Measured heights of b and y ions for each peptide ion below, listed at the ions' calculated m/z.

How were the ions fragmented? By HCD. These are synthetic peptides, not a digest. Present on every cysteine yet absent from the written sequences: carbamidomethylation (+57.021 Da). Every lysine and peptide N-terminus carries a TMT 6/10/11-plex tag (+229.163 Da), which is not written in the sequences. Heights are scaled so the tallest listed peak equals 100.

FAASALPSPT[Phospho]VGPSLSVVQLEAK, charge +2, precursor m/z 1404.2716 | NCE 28
BEGIN PEAKS
376.276/8 <y1>
377.239/2 <b1>
447.313/6 <y2>
448.276/5 <b2>
519.313/7 <b3>
576.355/3 <y3>
606.345/6 <b4>
677.382/27 <b5>
689.440/3 <y4>
790.466/100 <b6>
817.498/7 <y5>
916.567/3 <y6>
961.016/4 <y16²⁺>
974.551/19 <b8>
1009.542/10 <y17²⁺>
1066.084/3 <y18²⁺>
1102.667/3 <y8>
1351.686/5 <b11>
1399.836/7 <y11>
1408.708/3 <b12>
1456.857/29 <y12>
1555.926/9 <y13>
1833.992/6 <y15>
END PEAKS

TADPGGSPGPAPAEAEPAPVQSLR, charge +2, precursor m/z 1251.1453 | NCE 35
BEGIN PEAKS
175.119/4 <y1>
331.218/8 <b1>
375.235/2 <y3>
402.255/7 <b2>
503.294/2 <y4>
517.282/100 <b3>
614.335/1 <b4>
671.356/3 <b5>
699.415/8 <y6>
728.378/6 <b6>
770.452/1 <y7>
815.410/18 <b7>
843.944/6 <y17²⁺>
867.505/31 <y8>
969.484/4 <b9>
993.008/3 <y21²⁺>
996.547/4 <y9>
1067.584/11 <y10>
1137.574/8 <b11>
1196.627/3 <y11>
1267.664/2 <y12>
1305.664/1 <b13>
1364.717/21 <y13>
1434.706/2 <b14>
1435.754/3 <y14>
1505.743/2 <b15>
1532.807/6 <y15>
1589.828/5 <y16>
1634.786/5 <b16>
1686.881/22 <y17>
1773.913/2 <y18>
1802.876/1 <b18>
1830.934/3 <y19>
1887.956/2 <y20>
1985.009/37 <y21>
END PEAKS

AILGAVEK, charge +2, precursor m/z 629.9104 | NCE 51
BEGIN PEAKS
301.207/100 <b1>
376.276/16 <y1>
414.291/36 <b2>
505.318/8 <y2>
527.375/13 <b3>
584.397/25 <b4>
604.387/3 <y3>
655.434/8 <b5>
675.424/2 <y4>
732.445/4 <y5>
754.502/1 <b6>
845.529/1 <y6>
END PEAKS

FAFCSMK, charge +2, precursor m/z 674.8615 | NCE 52
BEGIN PEAKS
376.276/22 <y1>
377.239/100 <b1>
448.276/47 <b2>
507.316/6 <y2>
594.348/6 <y3>
595.344/11 <b3>
754.379/2 <y4>
755.375/4 <b4>
END PEAKS

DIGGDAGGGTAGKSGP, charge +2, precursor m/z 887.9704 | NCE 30
BEGIN PEAKS
345.197/61 <b1>
458.281/33 <b2>
515.303/12 <b3>
572.324/8 <b4>
617.382/8 <y4>
674.403/20 <y5>
687.351/100 <b5>
715.875/2 <y15²⁺>
745.441/13 <y6>
758.412/55 <b13²⁺>
801.928/35 <b14²⁺>
815.410/11 <b7>
830.439/36 <b15²⁺>
846.488/6 <y7>
872.431/9 <b8>
903.510/9 <y8>
929.453/5 <b9>
960.531/8 <y9>
1017.553/15 <y10>
1030.500/5 <b10>
1088.590/48 <y11>
1101.537/7 <b11>
1158.559/3 <b12>
1203.617/3 <y12>
1260.638/4 <y13>
1317.660/13 <y14>
1430.744/9 <y15>
END PEAKS

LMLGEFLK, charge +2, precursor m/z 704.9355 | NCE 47
BEGIN PEAKS
343.254/100 <b1>
376.276/38 <y1>
474.295/52 <b2>
489.360/16 <y2>
587.379/13 <b3>
636.428/12 <y3>
644.400/20 <b4>
773.443/28 <b5>
822.492/11 <y5>
920.511/9 <b6>
935.576/6 <y6>
END PEAKS

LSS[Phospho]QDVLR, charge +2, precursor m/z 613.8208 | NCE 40
BEGIN PEAKS
175.119/99 <y1>
288.203/17 <y2>
343.254/44 <b1>
387.271/100 <y3>
430.286/15 <b2>
502.298/8 <y4>
630.357/13 <y5>
840.370/9 <b5>
939.439/3 <b6>
END PEAKS

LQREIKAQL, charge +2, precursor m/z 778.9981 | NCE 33
BEGIN PEAKS
343.254/8 <b1>
471.313/4 <b2>
543.845/3 <y7²⁺>
607.875/4 <y8²⁺>
613.903/41 <b6²⁺>
627.414/9 <b3>
649.421/40 <b7²⁺>
688.456/11 <y4>
713.451/100 <b8²⁺>
801.540/11 <y5>
869.541/6 <b5>
930.582/8 <y6>
1086.683/2 <y7>
1214.742/3 <y8>
1297.836/2 <b7>
END PEAKS

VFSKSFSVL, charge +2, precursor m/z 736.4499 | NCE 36
BEGIN PEAKS
231.170/6 <y2>
329.239/41 <b1>
460.802/14 <b4²⁺>
476.307/13 <b2>
504.318/20 <b5²⁺>
563.339/7 <b3>
577.852/38 <b6²⁺>
621.368/100 <b7²⁺>
670.903/44 <b8²⁺>
909.561/4 <y6>
920.597/1 <b4>
996.593/8 <y7>
1143.661/16 <y8>
1154.697/1 <b6>
END PEAKS